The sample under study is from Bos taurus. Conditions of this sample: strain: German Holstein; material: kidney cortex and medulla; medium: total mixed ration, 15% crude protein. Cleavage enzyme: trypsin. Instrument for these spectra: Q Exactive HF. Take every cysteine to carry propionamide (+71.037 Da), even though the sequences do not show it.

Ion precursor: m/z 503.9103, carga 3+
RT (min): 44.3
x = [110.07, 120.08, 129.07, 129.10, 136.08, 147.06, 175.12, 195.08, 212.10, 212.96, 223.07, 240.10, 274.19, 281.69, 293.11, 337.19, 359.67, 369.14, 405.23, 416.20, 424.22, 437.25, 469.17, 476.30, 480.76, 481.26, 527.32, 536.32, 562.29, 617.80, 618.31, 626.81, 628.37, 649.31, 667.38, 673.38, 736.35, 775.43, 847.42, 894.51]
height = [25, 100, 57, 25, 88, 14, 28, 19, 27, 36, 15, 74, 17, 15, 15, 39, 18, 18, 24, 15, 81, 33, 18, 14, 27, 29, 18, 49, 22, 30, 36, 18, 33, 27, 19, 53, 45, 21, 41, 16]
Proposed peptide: EQEYLCHVYVR (prob. 99%)
Formula: C67H100N18O20S; Calculated monoisotopic mass: 1508.7082 Da; Explained intensity: 56%; Backbone bonds with an ion: 9 of 10; Order not fixed by the main ion series: E1-Q2
Annotated peaks: 136.08 is immonium Y; 424.22 is y6^2; 240.10 is b2-H2O; 673.38 is y5; 536.32 is y4; 847.42 is y6; 337.19 is y5^2; 618.31 is y9-H2O^2+i; 437.25 is y3; 617.80 is y9-H2O^2; 481.26 is y7^2+i; 175.12 is y1; 480.76 is y7^2; 110.07 is immonium H; 562.29 is y8^2; 626.81 is y9^2; 369.14 is b3-H2O; 274.19 is y2; 293.11 is internal EY
Probable co-eluting peptide: KGVLETFSGTETNK/3 at m/z 504.26, with 527.32 is b5; 628.37 is b6; 649.31 is y6; 736.35 is y7; 775.43 is b7